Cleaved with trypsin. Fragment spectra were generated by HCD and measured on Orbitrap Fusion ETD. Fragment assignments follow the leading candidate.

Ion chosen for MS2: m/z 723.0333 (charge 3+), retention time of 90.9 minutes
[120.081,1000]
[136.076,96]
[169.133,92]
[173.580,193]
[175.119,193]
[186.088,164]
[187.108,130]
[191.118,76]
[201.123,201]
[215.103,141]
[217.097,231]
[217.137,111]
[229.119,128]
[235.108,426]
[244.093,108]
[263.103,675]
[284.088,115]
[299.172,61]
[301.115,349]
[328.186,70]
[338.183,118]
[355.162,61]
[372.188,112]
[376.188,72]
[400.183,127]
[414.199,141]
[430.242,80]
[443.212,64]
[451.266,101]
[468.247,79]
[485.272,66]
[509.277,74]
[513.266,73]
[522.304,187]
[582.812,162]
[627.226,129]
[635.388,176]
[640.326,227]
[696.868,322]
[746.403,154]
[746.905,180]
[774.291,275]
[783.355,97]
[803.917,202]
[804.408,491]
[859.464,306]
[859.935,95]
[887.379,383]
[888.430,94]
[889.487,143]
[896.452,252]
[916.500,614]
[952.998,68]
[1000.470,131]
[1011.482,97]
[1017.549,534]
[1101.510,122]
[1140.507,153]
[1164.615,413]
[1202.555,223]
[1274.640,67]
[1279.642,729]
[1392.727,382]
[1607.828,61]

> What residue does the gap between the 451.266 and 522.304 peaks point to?
Gap of 71.038 observed, consistent with residue mass 71.037 for alanine (A).

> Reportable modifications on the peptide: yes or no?
Negative.

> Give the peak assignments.
175.119 (y1+); 338.183 (y2+); 451.266 (y3+); 522.304 (y4+); 635.388 (y5+); 430.242 (y7++); 916.500 (y8+); 1017.549 (y9+); 509.277 (y9++); 1164.615 (y10+); 582.812 (y10++); 1279.642 (y11+); 640.326 (y11++); 1392.727 (y12+); 696.868 (y12++); 746.403 (y13++); 803.917 (y14++); 896.452 (y16++); 952.998 (y17++); 263.103 (b2+); 376.188 (b3+); 235.108 (a2+); 186.088 (internal-GQ); 187.108 (internal-DV-CO); 201.123 (internal-SL); 215.103 (internal-DV); 229.119 (internal-DL); 244.093 (internal-QD); 299.172 (internal-LGQ); 301.115 (internal-GQD); 328.186 (internal-DVI); 400.183 (internal-GQDV); 414.199 (internal-DLGQ); 443.212 (internal-DVID); 120.081 (Imm-F); 136.076 (Imm-Y); 746.905 (y13++ isotope)

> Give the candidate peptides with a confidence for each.
FDLGQDVIDFTGHSLALYR (prob. 0.99)
Further peaks fit a co-eluting peptide: LMTTILFSSEC(mmts)R [z=2] - 627.226 (y5+); 774.291 (y6+); 887.379 (y7+); 1101.510 (y9+); 1202.555 (y10+)